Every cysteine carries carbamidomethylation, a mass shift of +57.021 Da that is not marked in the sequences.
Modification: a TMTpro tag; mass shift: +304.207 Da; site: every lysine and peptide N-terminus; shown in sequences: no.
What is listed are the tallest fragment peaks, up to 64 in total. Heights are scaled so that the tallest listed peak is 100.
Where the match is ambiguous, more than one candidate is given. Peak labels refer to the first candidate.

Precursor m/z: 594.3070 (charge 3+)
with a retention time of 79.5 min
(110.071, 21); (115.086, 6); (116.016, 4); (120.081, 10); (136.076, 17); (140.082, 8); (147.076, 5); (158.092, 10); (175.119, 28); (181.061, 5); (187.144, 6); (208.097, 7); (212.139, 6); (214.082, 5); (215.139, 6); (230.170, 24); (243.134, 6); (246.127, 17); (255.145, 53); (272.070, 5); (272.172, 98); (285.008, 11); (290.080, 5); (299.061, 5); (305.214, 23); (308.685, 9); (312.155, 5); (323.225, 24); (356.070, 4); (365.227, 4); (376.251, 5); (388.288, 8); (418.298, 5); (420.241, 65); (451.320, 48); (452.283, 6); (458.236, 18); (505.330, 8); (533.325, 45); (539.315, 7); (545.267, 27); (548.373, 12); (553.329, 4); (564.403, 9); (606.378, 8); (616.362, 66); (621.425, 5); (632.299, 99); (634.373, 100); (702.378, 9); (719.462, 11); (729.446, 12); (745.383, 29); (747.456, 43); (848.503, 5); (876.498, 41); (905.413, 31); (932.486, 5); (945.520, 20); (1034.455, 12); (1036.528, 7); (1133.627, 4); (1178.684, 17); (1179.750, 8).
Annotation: 158.092 -> y1-NH3, 175.119 -> y1, 187.144 -> int. IT-CO, 215.139 -> int. IT, 243.134 -> int. LE, 255.145 -> y2-NH3, 272.070 -> int. EC-H2O, 272.172 -> y2, 290.080 -> int. EC, 305.214 -> cleaved tag, 420.241 -> b1, 458.236 -> y4, 505.330 -> a2, 533.325 -> b2, 545.267 -> y5, 606.378 -> a3, 616.362 -> b3-H2O, 632.299 -> y6, 634.373 -> b3, 719.462 -> a4, 729.446 -> b4-H2O, 745.383 -> y7, 747.456 -> b4, 848.503 -> a5, 876.498 -> b5, 905.413 -> y8, 1034.455 -> y9, 1036.528 -> b6
Top candidate: DITLECISSGEPR
Match confidence: 99%
Modified residues: only the fixed ones
Molecular formula: C68[13C]7H126N18[15N]2O27S
Monoisotopic mass: 1779.8998 Da
Explained intensity: 70%
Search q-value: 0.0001
Source protein: Basement membrane-specific heparan sulfate proteoglycan core protein (Hspg2, Q05793)
Protein's organism: Mus musculus

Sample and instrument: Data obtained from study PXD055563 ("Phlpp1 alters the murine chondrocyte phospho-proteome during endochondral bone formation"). organism=Mus musculus. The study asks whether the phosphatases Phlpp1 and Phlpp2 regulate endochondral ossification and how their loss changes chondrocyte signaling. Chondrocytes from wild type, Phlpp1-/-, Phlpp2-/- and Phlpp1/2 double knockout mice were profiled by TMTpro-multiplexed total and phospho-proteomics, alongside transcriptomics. The sample was digested using trypsin. Instrument of acquisition: Orbitrap Fusion Lumos.